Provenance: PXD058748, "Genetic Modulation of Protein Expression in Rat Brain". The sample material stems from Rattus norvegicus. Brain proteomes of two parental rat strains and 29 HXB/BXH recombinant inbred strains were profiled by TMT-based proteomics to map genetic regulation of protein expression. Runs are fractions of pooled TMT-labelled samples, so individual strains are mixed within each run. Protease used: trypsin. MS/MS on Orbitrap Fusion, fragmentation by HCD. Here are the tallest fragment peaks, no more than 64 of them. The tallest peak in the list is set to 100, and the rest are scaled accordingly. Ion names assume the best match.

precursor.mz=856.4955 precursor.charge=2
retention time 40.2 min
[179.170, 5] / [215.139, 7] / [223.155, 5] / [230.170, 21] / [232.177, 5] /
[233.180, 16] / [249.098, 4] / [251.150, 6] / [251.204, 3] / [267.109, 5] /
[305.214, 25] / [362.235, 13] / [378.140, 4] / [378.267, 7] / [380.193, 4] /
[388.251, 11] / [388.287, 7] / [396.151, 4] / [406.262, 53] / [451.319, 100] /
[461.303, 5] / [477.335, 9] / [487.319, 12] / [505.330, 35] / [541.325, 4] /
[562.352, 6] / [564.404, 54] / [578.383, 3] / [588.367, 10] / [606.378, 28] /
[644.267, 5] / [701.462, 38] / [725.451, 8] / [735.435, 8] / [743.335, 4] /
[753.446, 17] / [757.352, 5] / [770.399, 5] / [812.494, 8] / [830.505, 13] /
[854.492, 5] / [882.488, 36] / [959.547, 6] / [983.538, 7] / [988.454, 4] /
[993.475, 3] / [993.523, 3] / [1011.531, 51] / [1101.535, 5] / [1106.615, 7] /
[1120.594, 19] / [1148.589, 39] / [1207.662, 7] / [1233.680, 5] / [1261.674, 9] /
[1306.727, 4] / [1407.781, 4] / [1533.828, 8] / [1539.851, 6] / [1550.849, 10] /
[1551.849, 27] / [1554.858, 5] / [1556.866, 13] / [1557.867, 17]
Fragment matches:
451.319 y1
564.404 y2
406.262 b1
1011.531 b6
1148.589 b7
701.462 y3
882.488 b5
505.330 b2
606.378 b3
305.214 intact tag
1120.594 a7
753.446 b4
830.505 y4
487.319 b2-H2O
588.367 b3-H2O
477.335 a2
1261.674 b8
735.435 b4-H2O
725.451 a4
812.494 y4-H2O
1207.662 y7
378.267 a1
983.538 a6
1106.615 y6
959.547 y5
251.150 internal-HI
267.109 internal-EH
223.155 internal-HI-CO
854.492 a5
1233.680 a8
378.140 internal-EEH-H2O
396.151 internal-EEH
249.098 internal-EH-H2O
1306.727 y8
380.193 internal-EHI
578.383 a3
993.523 b6-H2O
Best hit: (tmtpro)-TVTFEEHIK(tmtpro) (0.99)
Formula: C66[13C]14H128N14[15N]4O22; Explained intensity: 74%; Bond coverage: 8 of 8; Protein: Inositol 1,4,5-trisphosphate-gated calcium channel ITPR1 (Itpr1, P29994); Species: Rattus norvegicus; Neutral mass: 1710.976 Da